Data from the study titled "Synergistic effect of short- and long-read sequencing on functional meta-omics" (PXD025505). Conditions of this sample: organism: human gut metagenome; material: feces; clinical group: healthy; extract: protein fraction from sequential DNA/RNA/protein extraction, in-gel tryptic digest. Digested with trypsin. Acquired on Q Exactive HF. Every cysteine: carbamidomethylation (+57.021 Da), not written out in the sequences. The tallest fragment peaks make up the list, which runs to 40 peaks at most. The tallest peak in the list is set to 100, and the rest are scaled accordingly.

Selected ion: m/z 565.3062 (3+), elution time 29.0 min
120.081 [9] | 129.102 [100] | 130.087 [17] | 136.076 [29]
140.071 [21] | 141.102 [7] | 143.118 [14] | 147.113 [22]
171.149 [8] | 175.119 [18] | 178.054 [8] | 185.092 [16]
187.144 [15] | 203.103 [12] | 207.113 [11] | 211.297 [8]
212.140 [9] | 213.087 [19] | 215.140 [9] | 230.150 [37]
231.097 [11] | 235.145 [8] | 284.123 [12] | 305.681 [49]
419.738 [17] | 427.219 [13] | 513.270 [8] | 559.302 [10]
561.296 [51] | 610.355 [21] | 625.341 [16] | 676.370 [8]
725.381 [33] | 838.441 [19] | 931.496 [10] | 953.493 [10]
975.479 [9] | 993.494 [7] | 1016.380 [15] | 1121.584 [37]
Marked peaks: {"147.113": "y1 +K", "1121.584": "y10", "561.296": "y10++", "625.341": "y11++ +K", "231.097": "b2 +ET", "129.102": "y1-H2O", "130.087": "y1-NH3", "213.087": "b2-H2O", "427.219": "b4-H2O", "203.103": "a2", "559.302": "precursor-H2O+++", "136.076": "imm Y"}
Putative peptide: ETITKPVDVDSKYAK, 0.90
Formula: C75H124N18O26 | Precursor mass error: +2.0 ppm | Share of listed intensity explained: 45% | Backbone bonds with an ion: 4 of 14 | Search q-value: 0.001 | Precursor neutral mass: 1692.897 Da